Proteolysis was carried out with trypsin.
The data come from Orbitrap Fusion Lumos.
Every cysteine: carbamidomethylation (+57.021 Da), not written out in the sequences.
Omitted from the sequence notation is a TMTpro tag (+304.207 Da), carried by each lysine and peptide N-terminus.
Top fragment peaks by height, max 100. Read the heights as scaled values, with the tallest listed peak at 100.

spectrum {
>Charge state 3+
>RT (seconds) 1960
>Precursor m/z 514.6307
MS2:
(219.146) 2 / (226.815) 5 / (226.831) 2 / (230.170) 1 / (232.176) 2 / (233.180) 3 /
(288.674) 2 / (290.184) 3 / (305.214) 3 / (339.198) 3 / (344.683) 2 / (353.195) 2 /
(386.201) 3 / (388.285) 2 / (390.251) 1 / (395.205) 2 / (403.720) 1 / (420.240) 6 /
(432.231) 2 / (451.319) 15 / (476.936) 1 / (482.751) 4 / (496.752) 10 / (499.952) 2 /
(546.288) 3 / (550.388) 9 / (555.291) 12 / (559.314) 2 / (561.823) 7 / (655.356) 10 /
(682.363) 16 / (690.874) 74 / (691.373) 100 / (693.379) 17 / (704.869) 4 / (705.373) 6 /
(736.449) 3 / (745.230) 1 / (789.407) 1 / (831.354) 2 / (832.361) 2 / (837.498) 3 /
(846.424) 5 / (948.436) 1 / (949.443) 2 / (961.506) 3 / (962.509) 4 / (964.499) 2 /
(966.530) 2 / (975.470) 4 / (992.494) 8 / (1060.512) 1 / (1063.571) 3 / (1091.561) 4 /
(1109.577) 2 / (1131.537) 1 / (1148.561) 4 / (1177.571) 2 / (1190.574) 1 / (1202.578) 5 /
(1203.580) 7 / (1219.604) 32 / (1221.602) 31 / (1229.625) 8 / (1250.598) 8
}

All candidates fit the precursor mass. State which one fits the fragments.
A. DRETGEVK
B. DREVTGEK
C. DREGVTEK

Pick A, DRETGEVK. Series b and y, matched ions: 14 for A, 11 for B and 11 for C.

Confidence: near certain
Identified fragments: 451.319 = y1; 496.752 = b6^2+; 550.388 = y2; 992.494 = b6; 561.823 = y7^2+; 420.240 = b1; 846.424 = b5-NH3; 975.470 = b6-NH3; 1091.561 = b7; 736.449 = y4; 546.288 = b7^2+; 305.214 = intact tag; 1063.571 = a7; 837.498 = y5; 559.314 = b2-NH3; 964.499 = a6; 288.674 = b2^2+; 432.231 = b5^2+; 395.205 = b4-NH3^2+; 353.195 = b3^2+; 344.683 = b3-NH3^2+; 403.720 = b4^2+; 789.407 = b4-NH3